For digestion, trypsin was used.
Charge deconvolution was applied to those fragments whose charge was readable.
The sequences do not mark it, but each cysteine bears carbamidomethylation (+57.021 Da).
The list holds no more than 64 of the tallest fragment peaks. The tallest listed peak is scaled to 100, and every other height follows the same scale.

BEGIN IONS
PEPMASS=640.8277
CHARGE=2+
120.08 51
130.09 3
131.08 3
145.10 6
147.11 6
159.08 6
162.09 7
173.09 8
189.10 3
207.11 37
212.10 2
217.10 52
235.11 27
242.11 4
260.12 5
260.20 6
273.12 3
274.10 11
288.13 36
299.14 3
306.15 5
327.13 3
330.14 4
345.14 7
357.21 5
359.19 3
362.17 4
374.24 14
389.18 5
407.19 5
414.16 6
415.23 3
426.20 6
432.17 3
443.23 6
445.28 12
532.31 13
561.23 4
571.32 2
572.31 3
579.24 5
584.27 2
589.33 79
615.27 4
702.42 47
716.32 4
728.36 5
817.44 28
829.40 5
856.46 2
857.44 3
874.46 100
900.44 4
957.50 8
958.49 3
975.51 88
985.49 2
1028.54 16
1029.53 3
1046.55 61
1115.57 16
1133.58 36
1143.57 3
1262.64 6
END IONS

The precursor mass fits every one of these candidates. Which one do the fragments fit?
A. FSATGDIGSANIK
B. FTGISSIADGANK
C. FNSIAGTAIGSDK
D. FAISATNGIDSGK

Candidate A: FSATGDIGSANIK. The counts of b and y ions that match are 16 for A, 4 for B, 2 for C and 2 for D.

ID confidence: 0.99
Labelled peaks: 147.11 y1, 260.20 y2, 374.24 y3, 445.28 y4, 532.31 y5, 589.33 y6, 702.42 y7, 817.44 y8, 874.46 y9, 975.51 y10, 1046.55 y11, 1133.58 y12, 235.11 b2, 306.15 b3, 407.19 b4, 579.24 b6, 130.09 y1-NH3, 357.21 y3-NH3, 571.32 y6-H2O, 572.31 y6-NH3, 856.46 y9-H2O, 857.44 y9-NH3, 957.50 y10-H2O, 958.49 y10-NH3, 1028.54 y11-H2O, 1029.53 y11-NH3, 1115.57 y12-H2O, 217.10 b2-H2O, 288.13 b3-H2O, 389.18 b4-H2O, 561.23 b6-H2O, 207.11 a2, 131.08 internal SA-CO, 145.10 internal AT-CO, 159.08 internal SA, 173.09 internal AT, 273.12 internal SAN, 274.10 internal TGD, 330.14 internal GSAN, 345.14 internal ATGD, 120.08 imm F